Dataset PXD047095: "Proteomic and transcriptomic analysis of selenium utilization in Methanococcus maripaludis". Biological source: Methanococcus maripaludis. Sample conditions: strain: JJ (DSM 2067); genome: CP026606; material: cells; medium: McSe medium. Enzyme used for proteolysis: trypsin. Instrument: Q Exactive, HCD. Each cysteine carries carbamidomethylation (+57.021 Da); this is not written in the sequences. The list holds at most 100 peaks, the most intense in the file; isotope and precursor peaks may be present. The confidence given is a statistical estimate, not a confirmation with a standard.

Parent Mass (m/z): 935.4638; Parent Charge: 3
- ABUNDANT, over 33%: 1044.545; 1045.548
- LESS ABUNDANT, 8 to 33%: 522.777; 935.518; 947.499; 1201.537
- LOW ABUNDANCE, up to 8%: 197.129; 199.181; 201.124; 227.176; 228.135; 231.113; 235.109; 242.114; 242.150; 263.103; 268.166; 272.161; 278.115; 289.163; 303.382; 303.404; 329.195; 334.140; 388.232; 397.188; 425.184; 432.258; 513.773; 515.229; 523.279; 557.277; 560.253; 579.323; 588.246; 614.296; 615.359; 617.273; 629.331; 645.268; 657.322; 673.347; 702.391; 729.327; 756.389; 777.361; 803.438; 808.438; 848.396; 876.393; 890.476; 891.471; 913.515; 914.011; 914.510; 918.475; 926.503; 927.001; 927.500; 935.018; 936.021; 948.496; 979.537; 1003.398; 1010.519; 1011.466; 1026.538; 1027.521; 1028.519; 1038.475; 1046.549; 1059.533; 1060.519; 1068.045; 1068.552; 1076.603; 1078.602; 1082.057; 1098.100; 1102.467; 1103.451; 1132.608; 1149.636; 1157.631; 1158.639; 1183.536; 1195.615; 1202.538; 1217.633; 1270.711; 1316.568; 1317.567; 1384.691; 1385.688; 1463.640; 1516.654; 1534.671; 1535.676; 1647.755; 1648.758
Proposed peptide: YGGFYGPTCVVDFALIPGSTSNIVNR
Reliability: near certain, 99%
Alternatives: none in contention
Modified residues: only the fixed ones
Formula: C127H190N32O38S
Monoisotopic mass: 2803.3640 Da
Error: +2.0 ppm
Share of listed intensity explained: 73%
Backbone bonds with an ion: 19 of 25
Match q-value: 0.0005
Order not fixed by the main ion series: Y1-G3, P7-C9, N22-I23, N25-R26
Peak identities:
| m/z | ion |
|---|---|
| 1044.545 | y10 |
| 1045.548 | y10 iso1 |
| 522.777 | y10++ |
| 1201.537 | b11 |
| 947.499 | y9 |
| 523.279 | y10++ iso1 |
| 1102.467 | b10 |
| 235.109 | int(DF-CO) |
| 1534.671 | b14 |
| 890.476 | y8 |
| 1046.549 | y10 iso2 |
| 702.391 | y6 |
| 1157.631 | y11 |
| 1202.538 | b11 iso1 |
| 263.103 | int(DF) |
| 803.438 | y7 |
| 1027.521 | y10-NH3 |
| 397.188 | a4 |
| 1535.676 | b14 iso1 |
| 388.232 | y3 |
| 1026.538 | y10-H2O |
| 1316.568 | b12 |
| 948.496 | y9 iso1 |
| 334.140 | int(DFA) |
| 199.181 | int(LI-CO) |
| 588.246 | b5 |
| 513.773 | y10-H2O++ |
| 289.163 | y2 |
| 560.253 | a5 |
| 1158.639 | y11 iso1 |
| 579.323 | y11++ |
| 615.359 | y5 |
| 557.277 | int(PTCVV) |
| 425.184 | b4 |
| 1647.755 | b15 |
| 1183.536 | b11-H2O |
| 1028.519 | y10-NH3 iso1 |
| 268.166 | int(IPG) |
| 278.115 | b3 |
| 1648.758 | b15 iso1 |
| 227.176 | int(LI) |
| 1463.640 | b13 |
| 242.114 | int(PGS) |
| 617.273 | a6 |
| 1317.567 | b12 iso1 |
| 1516.654 | b14-H2O |
| 1270.711 | y12 |
| 645.268 | b6 |
| 1003.398 | b9 |
| 228.135 | int(NI) |